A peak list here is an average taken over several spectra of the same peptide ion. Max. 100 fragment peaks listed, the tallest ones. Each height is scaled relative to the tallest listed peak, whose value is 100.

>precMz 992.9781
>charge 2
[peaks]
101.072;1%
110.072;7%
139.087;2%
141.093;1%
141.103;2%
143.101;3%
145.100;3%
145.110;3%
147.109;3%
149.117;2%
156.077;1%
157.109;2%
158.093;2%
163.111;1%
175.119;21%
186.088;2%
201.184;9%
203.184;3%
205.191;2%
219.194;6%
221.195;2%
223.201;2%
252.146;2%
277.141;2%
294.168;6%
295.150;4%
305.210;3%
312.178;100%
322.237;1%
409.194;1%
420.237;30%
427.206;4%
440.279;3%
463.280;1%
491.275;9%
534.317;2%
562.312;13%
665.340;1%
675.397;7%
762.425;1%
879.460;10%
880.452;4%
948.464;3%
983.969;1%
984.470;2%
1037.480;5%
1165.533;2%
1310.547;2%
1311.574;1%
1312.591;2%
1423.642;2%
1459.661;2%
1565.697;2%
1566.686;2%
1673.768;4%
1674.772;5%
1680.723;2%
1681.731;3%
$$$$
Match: (itraq8)-DAALSC(cam)DQFFVN(deam)HR (0.99)
Modifications: an iTRAQ 8-plex tag on the N-terminus, carbamidomethylation on C6 and deamidation on N12 | Chemical formula: C79[13C]7H129N24[15N]O27S | Share of listed intensity explained: 76% | Protein: Small ribosomal subunit protein uS2 (rpsB, P0A7V0) | Taxon: Escherichia coli | Order not fixed by the main ion series: C6-D7
Peaks accounted for: y1+ 175.12, y2+ 312.18, y3+ 427.21, y7+ 948.46, y10+ 1310.55, y11+ 1423.64, y13+ 1565.70, b1+ 420.24, b2+ 491.28, b3+ 562.31, b4+ 675.40, b5+ 762.43, b7+ 1037.48, b8+ 1165.53, b9+ 1312.59, b10+ 1459.66, b12+ 1673.77, y1-H2O+ 157.11, y1-NH3+ 158.09, y2-H2O+ 294.17, y2-NH3+ 295.15, y3-H2O+ 409.19, a2+ 463.28, a3+ 534.32, p-H2O++ 983.97, p-NH3++ 984.47, imm(Q) 101.07, imm(H) 110.07, cleaved tag 305.21, y13+ isotope 1566.69, b12+ isotope 1674.77

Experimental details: This one is from Escherichia coli. Which fragmentation method? HCD.